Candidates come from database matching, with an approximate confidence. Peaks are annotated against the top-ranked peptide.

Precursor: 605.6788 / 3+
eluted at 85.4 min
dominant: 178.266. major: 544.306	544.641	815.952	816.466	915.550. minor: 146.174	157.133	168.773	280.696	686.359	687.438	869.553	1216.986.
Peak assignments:
- y6, 687.438
- y7 +E, 816.466
- y8 +V, 915.550
- y14^2, 815.952
- y14^3, 544.306
- a2, 157.133
- y14^3 13C, 544.641
Candidate sequences:
1. LAPDFDKIVESLNLLK (good, 90%)
Chemical formula: C84H139N19O25 | Explained intensity: 54% | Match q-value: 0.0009 | Observed mass: 1814.015 Da

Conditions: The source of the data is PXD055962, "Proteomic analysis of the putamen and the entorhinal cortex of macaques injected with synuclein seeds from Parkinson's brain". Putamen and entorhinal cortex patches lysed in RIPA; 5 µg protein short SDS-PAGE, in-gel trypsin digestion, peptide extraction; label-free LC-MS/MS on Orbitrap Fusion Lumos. Sample details: organism: Papio (baboon). The peptides come from proteins digested with trypsin. The fragmentation method was HCD, and the measurements were made on Orbitrap Fusion Lumos.